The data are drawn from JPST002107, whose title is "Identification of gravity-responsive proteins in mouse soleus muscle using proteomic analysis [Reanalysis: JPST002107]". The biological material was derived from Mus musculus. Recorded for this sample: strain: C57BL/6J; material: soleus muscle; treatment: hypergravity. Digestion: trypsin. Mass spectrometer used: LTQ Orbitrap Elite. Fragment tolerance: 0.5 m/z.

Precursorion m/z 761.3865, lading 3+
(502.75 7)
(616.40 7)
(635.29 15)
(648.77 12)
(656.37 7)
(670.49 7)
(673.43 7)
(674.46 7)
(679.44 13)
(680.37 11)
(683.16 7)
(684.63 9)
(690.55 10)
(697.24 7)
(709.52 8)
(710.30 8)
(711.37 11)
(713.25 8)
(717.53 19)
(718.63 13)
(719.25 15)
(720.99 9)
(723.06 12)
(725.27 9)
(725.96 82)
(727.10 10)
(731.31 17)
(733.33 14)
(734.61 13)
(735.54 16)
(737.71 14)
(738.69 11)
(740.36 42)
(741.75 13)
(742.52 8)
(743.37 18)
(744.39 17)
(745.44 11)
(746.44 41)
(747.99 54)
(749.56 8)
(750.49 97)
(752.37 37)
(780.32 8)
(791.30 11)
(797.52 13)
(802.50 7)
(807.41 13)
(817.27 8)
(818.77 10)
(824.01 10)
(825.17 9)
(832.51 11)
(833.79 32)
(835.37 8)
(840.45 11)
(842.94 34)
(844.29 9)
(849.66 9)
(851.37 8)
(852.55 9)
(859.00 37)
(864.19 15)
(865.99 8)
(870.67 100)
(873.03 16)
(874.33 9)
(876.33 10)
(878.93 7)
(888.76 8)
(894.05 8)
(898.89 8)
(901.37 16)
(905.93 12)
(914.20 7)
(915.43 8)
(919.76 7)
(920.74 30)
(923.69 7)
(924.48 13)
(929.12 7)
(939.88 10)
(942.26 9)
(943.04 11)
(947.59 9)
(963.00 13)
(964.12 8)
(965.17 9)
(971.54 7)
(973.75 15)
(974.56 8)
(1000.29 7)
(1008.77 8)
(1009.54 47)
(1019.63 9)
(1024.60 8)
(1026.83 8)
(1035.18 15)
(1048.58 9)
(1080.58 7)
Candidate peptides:
#1 [+57.0215]-AHAVAQVDAWQQLQTFFHK (less likely, 20%)
#2 AH[+57.0215]AVAQVDAWQQLQTFFHK (less likely, 20%)
The fragments leave the site open.
Neutral mass: 2281.138 Da
Annotated peaks under the best match: 679.44 -> y5 | 888.76 -> y14++ | 973.75 -> y16++ | 734.61 -> b7 | 849.66 -> b8 | 717.53 -> y11++ or b7-NH3 | 920.74 -> y7 or b9